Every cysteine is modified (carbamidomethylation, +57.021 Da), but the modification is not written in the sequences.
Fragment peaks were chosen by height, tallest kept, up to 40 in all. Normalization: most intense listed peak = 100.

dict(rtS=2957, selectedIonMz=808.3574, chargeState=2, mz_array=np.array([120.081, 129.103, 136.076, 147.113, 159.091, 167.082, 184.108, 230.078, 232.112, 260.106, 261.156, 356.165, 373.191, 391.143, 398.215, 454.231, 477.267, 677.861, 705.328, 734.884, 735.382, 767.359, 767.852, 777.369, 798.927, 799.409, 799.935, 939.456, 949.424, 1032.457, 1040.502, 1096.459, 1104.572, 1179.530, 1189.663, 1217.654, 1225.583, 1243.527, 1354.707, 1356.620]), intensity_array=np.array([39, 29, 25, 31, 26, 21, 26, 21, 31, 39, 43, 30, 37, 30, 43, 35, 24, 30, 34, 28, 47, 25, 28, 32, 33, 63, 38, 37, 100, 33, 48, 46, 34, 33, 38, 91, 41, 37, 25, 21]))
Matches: {"M(+15.99)GWGQTGNSNIGSYK": 0.90}
Precursor mass error: -5.8 ppm
Intensity explained: 21%
Backbone bonds with an ion: 5 of 14
Protein match: TonB-dependent receptor, plug (PBR_0363, D8DY14)
Species: Segatella baroniae
Observed mass: 1614.700 Da
Residues the ladder does not order: M1-W3, G4-Q5, G7-I11, G12-Y14
Peak identities:
  129.103 y_1-H2O
  136.076 imm Y
  147.113 y_1
  159.091 imm W
  391.143 b_3
  454.231 y_4
  939.456 y_9
  1040.502 y_10
  1225.583 y_12

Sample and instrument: Sample organism: Segatella baroniae B14. Sample conditions: strain: B14; material: cells; medium: M2-B. Protein cleavage by trypsin. For these measurements the instrument was Q Exactive HF and fragmentation was done by HCD.